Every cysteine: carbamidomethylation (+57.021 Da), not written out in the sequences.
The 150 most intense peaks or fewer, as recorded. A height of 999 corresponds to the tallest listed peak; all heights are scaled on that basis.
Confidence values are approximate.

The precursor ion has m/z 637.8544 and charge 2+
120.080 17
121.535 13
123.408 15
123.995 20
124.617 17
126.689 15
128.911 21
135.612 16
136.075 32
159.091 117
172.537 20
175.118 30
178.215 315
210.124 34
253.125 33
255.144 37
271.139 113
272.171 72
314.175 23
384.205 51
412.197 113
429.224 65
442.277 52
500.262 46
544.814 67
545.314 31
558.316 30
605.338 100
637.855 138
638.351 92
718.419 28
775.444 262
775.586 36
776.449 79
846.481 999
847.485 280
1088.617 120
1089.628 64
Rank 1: WK[+114.0429]AGLYGLPR - very high, 99%
Elemental formula: C60H91N17O14; Calculated monoisotopic mass: 1273.6931 Da; Error: +0.9 ppm; Bond coverage: 8 of 9; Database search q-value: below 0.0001; Observed mass: 1273.694 Da
Matched peaks:
m/z 846.48: y8
m/z 847.49: y8 isotope
m/z 775.44: y7
m/z 637.86: prec^2
m/z 1088.62: y9
m/z 159.09: immonium W
m/z 412.20: b2-17
m/z 605.34: y5
m/z 638.35: prec^2 isotope
m/z 776.45: y7 isotope
m/z 272.17: y2
m/z 544.81: y9^2
m/z 429.22: b2
m/z 1089.63: y9 isotope
m/z 442.28: y4
m/z 500.26: b3
m/z 255.14: y2-17
m/z 136.08: immonium Y
m/z 545.31: y9^2 isotope
m/z 175.12: y1
m/z 718.42: y6

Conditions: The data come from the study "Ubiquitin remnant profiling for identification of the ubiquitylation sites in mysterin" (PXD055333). organism=Homo sapiens. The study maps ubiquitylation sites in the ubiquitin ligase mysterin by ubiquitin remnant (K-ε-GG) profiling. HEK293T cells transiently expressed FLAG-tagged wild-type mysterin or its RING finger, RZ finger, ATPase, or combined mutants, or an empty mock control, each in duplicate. Enzyme used for proteolysis: trypsin. MS instrument: Orbitrap Fusion Lumos | fragmentation: HCD.